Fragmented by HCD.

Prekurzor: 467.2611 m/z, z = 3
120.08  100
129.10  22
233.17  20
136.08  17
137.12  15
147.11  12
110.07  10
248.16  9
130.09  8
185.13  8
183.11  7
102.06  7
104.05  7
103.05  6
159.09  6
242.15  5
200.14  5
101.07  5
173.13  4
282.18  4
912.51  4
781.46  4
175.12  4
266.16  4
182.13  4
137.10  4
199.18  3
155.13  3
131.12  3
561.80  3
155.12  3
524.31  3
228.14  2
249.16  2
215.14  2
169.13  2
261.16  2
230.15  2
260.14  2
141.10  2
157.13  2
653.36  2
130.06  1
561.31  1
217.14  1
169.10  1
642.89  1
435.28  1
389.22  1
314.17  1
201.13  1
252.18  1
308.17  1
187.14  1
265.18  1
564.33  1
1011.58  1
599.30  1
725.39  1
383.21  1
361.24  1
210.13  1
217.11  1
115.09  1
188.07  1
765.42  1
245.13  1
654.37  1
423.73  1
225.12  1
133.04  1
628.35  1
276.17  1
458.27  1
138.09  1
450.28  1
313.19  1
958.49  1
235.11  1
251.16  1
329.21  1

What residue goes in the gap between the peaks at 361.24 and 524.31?
Here the gap is 163.07, a match for tyrosine (Y) with its residue mass of 163.06.

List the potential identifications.
1. FIQVMKEYLTK: confident

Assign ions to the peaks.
{"147.11": "y1", "248.16": "y2", "361.24": "y3", "524.31": "y4", "653.36": "y5", "781.46": "y6", "912.51": "y7", "1011.58": "y8", "261.16": "b2", "389.22": "b3", "129.10": "y1-H2O", "130.09": "y1-NH3", "230.15": "y2-H2O", "561.31": "y9-H2O²⁺", "561.80": "y9-NH3²⁺", "233.17": "a2", "187.14": "int. LT-CO", "200.14": "int. QV-CO", "215.14": "int. LT", "228.14": "int. QV", "242.15": "int. IQ", "260.14": "int. MK", "101.07": "immonium Q", "102.06": "immonium E", "104.05": "immonium M", "120.08": "immonium F", "136.08": "immonium Y"}